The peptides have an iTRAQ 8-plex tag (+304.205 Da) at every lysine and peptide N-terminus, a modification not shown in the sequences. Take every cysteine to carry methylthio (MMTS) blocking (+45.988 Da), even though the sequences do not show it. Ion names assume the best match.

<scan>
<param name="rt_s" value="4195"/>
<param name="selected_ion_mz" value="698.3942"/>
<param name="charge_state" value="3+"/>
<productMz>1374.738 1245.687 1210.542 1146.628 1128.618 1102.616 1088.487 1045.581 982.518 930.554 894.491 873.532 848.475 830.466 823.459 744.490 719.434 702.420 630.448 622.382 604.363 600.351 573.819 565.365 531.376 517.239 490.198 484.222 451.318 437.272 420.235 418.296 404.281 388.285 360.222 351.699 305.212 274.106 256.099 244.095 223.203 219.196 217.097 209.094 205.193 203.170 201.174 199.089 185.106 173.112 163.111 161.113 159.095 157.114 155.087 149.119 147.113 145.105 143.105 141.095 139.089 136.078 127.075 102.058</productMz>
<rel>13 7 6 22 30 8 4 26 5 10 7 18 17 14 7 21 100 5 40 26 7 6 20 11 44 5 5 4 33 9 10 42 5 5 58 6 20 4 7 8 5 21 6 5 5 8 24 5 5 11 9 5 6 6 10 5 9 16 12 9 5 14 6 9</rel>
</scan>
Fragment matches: 451.32 y1; 565.37 y2; 622.38 y3; 719.43 y4; 360.22 y4²⁺; 848.48 y5; 418.30 b1; 531.38 b2; 630.45 b3; 744.49 b4; 873.53 b5; 930.55 b6; 1045.58 b7; 1146.63 b8; 1245.69 b9; 1374.74 b10; 830.47 y5-H2O; 1128.62 b8-H2O; 305.21 whole tag
Leading candidate: LLVNEGDTVEPGNK
Confidence in the match: firm
Alternative assignments: none
Modified residues: only the fixed ones | Formula: C77[13C]14H153N23[15N]2O30 | Calculated monoisotopic mass: 2092.1626 Da | Precursor error: -0.9 ppm | Intensity explained: 61% | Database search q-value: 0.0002

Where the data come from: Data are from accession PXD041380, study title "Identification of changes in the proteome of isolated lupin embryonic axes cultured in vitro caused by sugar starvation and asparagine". Species listed for the study: Lupinus albus and Lupinus mutabilis. Recorded for this sample: material: embryonic axes; time: 96 h in vitro culture; medium: Heller medium. Protein cleavage by trypsin. Acquired on Q Exactive.